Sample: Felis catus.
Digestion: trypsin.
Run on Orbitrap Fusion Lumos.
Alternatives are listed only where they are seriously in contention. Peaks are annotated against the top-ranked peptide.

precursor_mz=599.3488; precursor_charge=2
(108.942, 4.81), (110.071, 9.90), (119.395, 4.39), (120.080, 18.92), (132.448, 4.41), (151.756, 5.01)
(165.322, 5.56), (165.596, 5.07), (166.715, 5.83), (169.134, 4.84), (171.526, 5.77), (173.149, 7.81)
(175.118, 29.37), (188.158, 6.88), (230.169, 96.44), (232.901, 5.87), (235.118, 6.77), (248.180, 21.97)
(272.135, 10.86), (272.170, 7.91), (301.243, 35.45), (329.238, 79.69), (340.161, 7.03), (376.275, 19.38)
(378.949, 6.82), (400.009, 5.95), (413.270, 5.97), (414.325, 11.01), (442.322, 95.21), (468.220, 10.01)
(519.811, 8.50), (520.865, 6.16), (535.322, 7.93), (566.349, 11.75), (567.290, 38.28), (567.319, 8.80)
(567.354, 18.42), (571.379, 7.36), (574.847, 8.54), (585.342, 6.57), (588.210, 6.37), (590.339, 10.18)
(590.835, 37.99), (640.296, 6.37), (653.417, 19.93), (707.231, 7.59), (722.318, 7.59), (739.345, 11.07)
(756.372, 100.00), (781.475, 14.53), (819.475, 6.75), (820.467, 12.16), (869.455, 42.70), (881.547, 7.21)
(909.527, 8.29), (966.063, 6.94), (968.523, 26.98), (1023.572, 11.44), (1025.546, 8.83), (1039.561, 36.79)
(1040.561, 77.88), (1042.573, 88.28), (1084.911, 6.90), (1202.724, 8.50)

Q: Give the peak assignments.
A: 175.12 -> y1 +R; 756.37 -> y6; 869.46 -> y7 +I; 329.24 -> b1 +[+229.1629]-V; 442.32 -> b2 +I; 653.42 -> b4 +PN; 781.48 -> b5 +Q; 909.53 -> b6 +Q; 1023.57 -> b7 +N; 272.14 -> y2-NH3; 739.35 -> y6-NH3; 301.24 -> a1; 414.33 -> a2; 590.34 -> parent-H2O 2+; 590.84 -> parent-NH3 2+; 340.16 -> internal PNQ; 468.22 -> internal PNQQ; 230.17 -> whole tag

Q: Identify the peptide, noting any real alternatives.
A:
  [+229.1629]-VIPNQQNR	0.99

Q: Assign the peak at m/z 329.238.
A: Ion: b1. m/z: 329.238. Corresponds to the first residue (V), charge 1+.